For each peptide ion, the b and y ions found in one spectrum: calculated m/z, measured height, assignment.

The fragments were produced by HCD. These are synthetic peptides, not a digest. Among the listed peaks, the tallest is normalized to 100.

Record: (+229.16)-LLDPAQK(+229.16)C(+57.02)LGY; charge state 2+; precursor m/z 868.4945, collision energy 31
m/z:343.254 | ab:17 | ion:b1
m/z:456.338 | ab:13 | ion:b2
m/z:571.365 | ab:100 | ion:b3
m/z:583.315 | ab:2 | ion:y8++
m/z:612.889 | ab:7 | ion:b7++
m/z:692.905 | ab:14 | ion:b8++
m/z:739.455 | ab:3 | ion:b5
m/z:749.447 | ab:17 | ion:b9++
m/z:777.958 | ab:13 | ion:b10++
m/z:867.514 | ab:5 | ion:b6
m/z:869.475 | ab:15 | ion:y5
m/z:997.534 | ab:6 | ion:y6
m/z:1068.571 | ab:3 | ion:y7
m/z:1165.624 | ab:100 | ion:y8
m/z:1280.651 | ab:13 | ion:y9
m/z:1393.735 | ab:12 | ion:y10

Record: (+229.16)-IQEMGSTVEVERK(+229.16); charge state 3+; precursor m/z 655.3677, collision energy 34
m/z:266.692 | ab:25 | ion:y2++
m/z:331.213 | ab:4 | ion:y3++
m/z:343.254 | ab:64 | ion:b1
m/z:376.276 | ab:100 | ion:y1
m/z:380.748 | ab:42 | ion:y4++
m/z:445.269 | ab:8 | ion:y5++
m/z:471.313 | ab:44 | ion:b2
m/z:494.803 | ab:7 | ion:y6++
m/z:532.377 | ab:16 | ion:y2
m/z:545.327 | ab:8 | ion:y7++
m/z:588.843 | ab:5 | ion:y8++
m/z:600.355 | ab:75 | ion:b3
m/z:617.354 | ab:8 | ion:y9++
m/z:661.419 | ab:4 | ion:y3
m/z:682.874 | ab:18 | ion:y10++
m/z:731.396 | ab:30 | ion:b4
m/z:747.395 | ab:12 | ion:y11++
m/z:760.488 | ab:14 | ion:y4
m/z:788.417 | ab:29 | ion:b5
m/z:794.914 | ab:10 | ion:b12++
m/z:811.424 | ab:38 | ion:y12++
m/z:875.449 | ab:27 | ion:b6
m/z:889.530 | ab:17 | ion:y5
m/z:976.497 | ab:29 | ion:b7
m/z:988.599 | ab:8 | ion:y6
m/z:1075.566 | ab:14 | ion:b8
m/z:1089.646 | ab:13 | ion:y7
m/z:1176.679 | ab:11 | ion:y8
m/z:1204.608 | ab:23 | ion:b9
m/z:1233.700 | ab:28 | ion:y9
m/z:1303.677 | ab:4 | ion:b10
m/z:1364.740 | ab:20 | ion:y10
m/z:1432.719 | ab:13 | ion:b11
m/z:1493.783 | ab:13 | ion:y11
m/z:1588.820 | ab:6 | ion:b12

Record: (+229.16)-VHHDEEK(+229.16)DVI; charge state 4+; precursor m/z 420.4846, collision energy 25
m/z:132.102 | ab:9 | ion:y1
m/z:231.170 | ab:1 | ion:y2
m/z:302.182 | ab:2 | ion:b3++
m/z:359.695 | ab:4 | ion:b4++
m/z:424.217 | ab:2 | ion:b5++
m/z:445.247 | ab:7 | ion:b7+++
m/z:466.298 | ab:4 | ion:b2
m/z:483.589 | ab:100 | ion:b8+++
m/z:488.738 | ab:2 | ion:b6++
m/z:516.612 | ab:41 | ion:b9+++

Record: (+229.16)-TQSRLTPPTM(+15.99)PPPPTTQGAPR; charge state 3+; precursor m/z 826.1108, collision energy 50
m/z:175.119 | ab:58 | ion:y1
m/z:272.172 | ab:62 | ion:y2
m/z:331.218 | ab:67 | ion:b1
m/z:343.209 | ab:23 | ion:y3
m/z:351.708 | ab:100 | ion:b4++
m/z:400.230 | ab:43 | ion:y4
m/z:408.250 | ab:10 | ion:b5++
m/z:414.222 | ab:30 | ion:y8++
m/z:458.774 | ab:42 | ion:b6++
m/z:459.276 | ab:97 | ion:b2
m/z:462.749 | ab:25 | ion:y9++
m/z:507.301 | ab:12 | ion:b7++
m/z:511.275 | ab:20 | ion:y10++
m/z:528.289 | ab:53 | ion:y5
m/z:546.308 | ab:55 | ion:b3
m/z:555.827 | ab:33 | ion:b8++
m/z:606.351 | ab:45 | ion:b9++
m/z:629.337 | ab:47 | ion:y6
m/z:679.869 | ab:8 | ion:b10++
m/z:702.410 | ab:42 | ion:b4
m/z:730.384 | ab:40 | ion:y7
m/z:815.494 | ab:10 | ion:b5
m/z:827.437 | ab:92 | ion:y8
m/z:916.541 | ab:18 | ion:b6
m/z:924.490 | ab:83 | ion:y9
m/z:1013.594 | ab:5 | ion:b7
m/z:1021.543 | ab:57 | ion:y10
m/z:1118.595 | ab:33 | ion:y11
m/z:1211.695 | ab:10 | ion:b9

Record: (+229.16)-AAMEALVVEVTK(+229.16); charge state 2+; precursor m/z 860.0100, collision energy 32
m/z:301.207 | ab:43 | ion:b1
m/z:372.244 | ab:44 | ion:b2
m/z:376.276 | ab:57 | ion:y1
m/z:477.323 | ab:61 | ion:y2
m/z:503.285 | ab:37 | ion:b3
m/z:576.392 | ab:50 | ion:y3
m/z:632.328 | ab:67 | ion:b4
m/z:674.391 | ab:3 | ion:y10++
m/z:703.365 | ab:70 | ion:b5
m/z:705.434 | ab:59 | ion:y4
m/z:804.503 | ab:88 | ion:y5
m/z:816.449 | ab:100 | ion:b6
m/z:903.571 | ab:63 | ion:y6
m/z:915.517 | ab:96 | ion:b7
m/z:1014.586 | ab:47 | ion:b8
m/z:1016.655 | ab:34 | ion:y7
m/z:1087.692 | ab:38 | ion:y8
m/z:1143.628 | ab:39 | ion:b9
m/z:1216.735 | ab:24 | ion:y9
m/z:1242.697 | ab:20 | ion:b10
m/z:1343.744 | ab:10 | ion:b11
m/z:1347.776 | ab:18 | ion:y10
m/z:1418.813 | ab:20 | ion:y11

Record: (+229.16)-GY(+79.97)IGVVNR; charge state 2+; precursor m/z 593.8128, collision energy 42
m/z:175.119 | ab:100 | ion:y1
m/z:287.192 | ab:24 | ion:b1
m/z:289.162 | ab:32 | ion:y2
m/z:388.230 | ab:26 | ion:y3
m/z:487.299 | ab:8 | ion:y4
m/z:530.221 | ab:44 | ion:b2
m/z:544.320 | ab:19 | ion:y5
m/z:643.305 | ab:22 | ion:b3
m/z:657.404 | ab:8 | ion:y6
m/z:700.327 | ab:84 | ion:b4
m/z:799.395 | ab:43 | ion:b5
m/z:898.464 | ab:8 | ion:b6
m/z:900.434 | ab:2 | ion:y7

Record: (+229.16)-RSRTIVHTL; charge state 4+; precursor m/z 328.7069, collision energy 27
m/z:132.102 | ab:17 | ion:y1
m/z:193.639 | ab:1 | ion:b1++
m/z:210.473 | ab:1 | ion:b3+++
m/z:233.150 | ab:16 | ion:y2
m/z:244.156 | ab:3 | ion:b4+++
m/z:281.850 | ab:6 | ion:b5+++
m/z:291.684 | ab:4 | ion:y5++
m/z:314.873 | ab:17 | ion:b6+++
m/z:315.206 | ab:10 | ion:b3++
m/z:360.559 | ab:49 | ion:b7+++
m/z:365.730 | ab:7 | ion:b4++
m/z:394.242 | ab:8 | ion:b8+++
m/z:422.272 | ab:33 | ion:b5++
m/z:471.806 | ab:100 | ion:b6++
m/z:473.303 | ab:3 | ion:b2
m/z:540.335 | ab:15 | ion:b7++
m/z:843.536 | ab:2 | ion:b5

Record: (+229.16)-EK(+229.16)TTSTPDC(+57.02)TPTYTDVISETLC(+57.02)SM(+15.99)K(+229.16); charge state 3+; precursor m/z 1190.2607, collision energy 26
m/z:376.276 | ab:17 | ion:y1
m/z:610.343 | ab:17 | ion:y3
m/z:659.866 | ab:67 | ion:b8++
m/z:770.374 | ab:33 | ion:y4
m/z:790.406 | ab:83 | ion:b10++
m/z:883.458 | ab:33 | ion:y5
m/z:889.456 | ab:33 | ion:b12++
m/z:970.987 | ab:33 | ion:b13++
m/z:984.506 | ab:33 | ion:y6
m/z:995.489 | ab:33 | ion:y15++
m/z:1021.511 | ab:33 | ion:b14++
m/z:1079.025 | ab:83 | ion:b15++
m/z:1113.548 | ab:17 | ion:y7
m/z:1128.559 | ab:100 | ion:b16++
m/z:1185.101 | ab:50 | ion:b17++
m/z:1200.580 | ab:83 | ion:y8
m/z:1293.138 | ab:17 | ion:b19++
m/z:1313.664 | ab:33 | ion:y9